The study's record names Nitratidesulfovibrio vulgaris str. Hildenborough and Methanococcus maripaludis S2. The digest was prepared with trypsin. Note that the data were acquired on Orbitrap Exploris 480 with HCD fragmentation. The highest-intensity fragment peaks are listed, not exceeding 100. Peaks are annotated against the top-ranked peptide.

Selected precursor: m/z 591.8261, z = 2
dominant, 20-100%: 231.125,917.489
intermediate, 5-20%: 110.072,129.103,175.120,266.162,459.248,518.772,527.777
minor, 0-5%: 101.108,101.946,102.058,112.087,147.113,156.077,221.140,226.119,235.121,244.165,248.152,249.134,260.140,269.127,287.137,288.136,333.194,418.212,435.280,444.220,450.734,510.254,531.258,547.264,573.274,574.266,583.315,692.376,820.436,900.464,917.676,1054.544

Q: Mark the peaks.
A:
ion	m/z
y1 +R	175.120
y5	692.376
y6 +Q	820.436
y7 +P	917.489
y7++	459.248
y8 +H	1054.544
y8++	527.777
b2 +KH	266.162
y7-NH3	900.464
y7-NH3++	450.734
y8-H2O++	518.772
b2-H2O	248.152
b2-NH3	249.134
a1	101.108
precursor-NH3++	583.315
internal-PQ	226.119
internal-HP	235.121
immonium H	110.072
immonium R-NH3	112.087

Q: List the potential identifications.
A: KHPQQEFIR
Certainty: almost certain, 99%
Alternative assignments: none close

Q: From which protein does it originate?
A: ATP-dependent Clp protease ATP-binding subunit ClpX (clpX, Q72CE7, Nitratidesulfovibrio vulgaris), residues 227 to 235.

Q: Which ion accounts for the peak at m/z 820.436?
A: Identity of m/z 820.436: y6 - the last 6 residues (QQEFIR), charge 1+.

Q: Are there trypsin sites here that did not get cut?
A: Yes, 1: after K1.

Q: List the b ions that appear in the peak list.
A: b2.